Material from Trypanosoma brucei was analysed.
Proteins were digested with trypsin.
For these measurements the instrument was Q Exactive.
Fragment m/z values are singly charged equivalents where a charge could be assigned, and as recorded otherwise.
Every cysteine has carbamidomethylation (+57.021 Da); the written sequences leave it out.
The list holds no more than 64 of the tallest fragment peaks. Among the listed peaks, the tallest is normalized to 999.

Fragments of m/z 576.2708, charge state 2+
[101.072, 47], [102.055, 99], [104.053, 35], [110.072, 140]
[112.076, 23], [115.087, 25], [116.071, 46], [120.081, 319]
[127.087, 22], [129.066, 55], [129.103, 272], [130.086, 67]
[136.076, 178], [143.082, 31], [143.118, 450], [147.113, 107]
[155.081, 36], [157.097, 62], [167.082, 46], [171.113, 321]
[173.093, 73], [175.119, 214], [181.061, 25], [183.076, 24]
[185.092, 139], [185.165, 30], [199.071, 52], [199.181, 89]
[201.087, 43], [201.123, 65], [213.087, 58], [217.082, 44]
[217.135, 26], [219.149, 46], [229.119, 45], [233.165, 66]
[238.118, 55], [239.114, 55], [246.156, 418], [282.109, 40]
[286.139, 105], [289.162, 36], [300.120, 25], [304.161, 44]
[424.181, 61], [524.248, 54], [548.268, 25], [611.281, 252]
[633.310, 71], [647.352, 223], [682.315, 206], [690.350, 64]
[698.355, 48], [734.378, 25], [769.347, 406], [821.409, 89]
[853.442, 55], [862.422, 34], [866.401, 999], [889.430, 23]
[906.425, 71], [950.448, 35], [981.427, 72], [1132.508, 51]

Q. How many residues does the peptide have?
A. Length: 11 residues.

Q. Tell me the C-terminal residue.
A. R = arginine.

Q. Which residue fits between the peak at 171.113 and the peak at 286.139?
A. The spacing comes out at 115.026. That corresponds to aspartate (D), residue mass 115.027.

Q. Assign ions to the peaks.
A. 175.119 (y1 +R), 246.156 (y2 +A), 524.248 (y4 +YD), 611.281 (y5 +S), 682.315 (y6 +A), 769.347 (y7 +S), 866.401 (y8 +P), 981.427 (y9 +D), 171.113 (b2 +GL), 286.139 (b3 +D), 143.118 (a2), 157.097 (int. PS-CO), 167.082 (int. PS-H2O), 185.092 (int. PS), 201.123 (int. LD-CO), 213.087 (int. DP), 229.119 (int. LD), 282.109 (int. DPS-H2O), 300.120 (int. DPS), 136.076 (imm(Y))

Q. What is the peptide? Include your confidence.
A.
- GLDPSASYDAR 0.99

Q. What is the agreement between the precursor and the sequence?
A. Since the calculated m/z is 576.2700, the error works out to +1.4 ppm.

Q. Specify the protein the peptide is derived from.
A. Leucine-rich repeat protein (LRRP) (Tb11.01.0680, Q384D3), residues 464 to 474.

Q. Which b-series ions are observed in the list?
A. b2 and b3.